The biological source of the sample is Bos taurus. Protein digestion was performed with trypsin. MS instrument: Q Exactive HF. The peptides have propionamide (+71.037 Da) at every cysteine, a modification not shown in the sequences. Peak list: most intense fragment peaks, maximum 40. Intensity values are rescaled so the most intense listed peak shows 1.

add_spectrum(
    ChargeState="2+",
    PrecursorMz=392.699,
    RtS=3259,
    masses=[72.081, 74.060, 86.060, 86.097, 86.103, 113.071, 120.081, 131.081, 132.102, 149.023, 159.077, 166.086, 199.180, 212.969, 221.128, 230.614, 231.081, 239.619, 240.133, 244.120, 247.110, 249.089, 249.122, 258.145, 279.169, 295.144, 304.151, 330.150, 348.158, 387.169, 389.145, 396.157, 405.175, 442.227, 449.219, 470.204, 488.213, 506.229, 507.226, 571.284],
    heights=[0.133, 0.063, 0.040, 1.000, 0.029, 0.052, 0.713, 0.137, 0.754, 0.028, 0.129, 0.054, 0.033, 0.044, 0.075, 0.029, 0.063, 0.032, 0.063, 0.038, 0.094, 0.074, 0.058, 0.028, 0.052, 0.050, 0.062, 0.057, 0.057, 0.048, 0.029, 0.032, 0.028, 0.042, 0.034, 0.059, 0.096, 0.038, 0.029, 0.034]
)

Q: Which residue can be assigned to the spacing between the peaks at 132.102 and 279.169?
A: The gap amounts to 147.067; the matching residue is phenylalanine (F) at residue mass 147.068.

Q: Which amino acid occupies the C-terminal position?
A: L/I, that is, leucine or isoleucine.

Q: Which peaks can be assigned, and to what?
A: immonium V (72.08) | immonium T (74.06) | immonium L/I (86.10) | immonium F (120.08) | a2 (131.08) | y1 (132.10) | b2 (159.08) | int TF-CO (221.13) | int M[+15.9949]T-H2O (231.08) | b3-H2O (240.13) | int VM[+15.9949] (247.11) | int M[+15.9949]T (249.09) | int TF (249.12) | b3 (258.15) | y2 (279.17) | int TVM[+15.9949]-H2O (330.15) | int TVM[+15.9949] (348.16) | b4-H2O (387.17) | int M[+15.9949]TF (396.16) | b4 (405.18) | b5-CH4SO (442.23) | b5-H2O (488.21) | b5 (506.23)

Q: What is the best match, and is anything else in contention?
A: GTVM[+15.9949]TFL
Posterior probability: 0.99

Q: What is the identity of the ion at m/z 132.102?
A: The signal at m/z 132.102 is annotated y1: the last residue (L), charge 1+.

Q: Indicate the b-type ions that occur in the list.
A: b2, b3, b4 and b5.

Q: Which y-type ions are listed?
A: y1 and y2.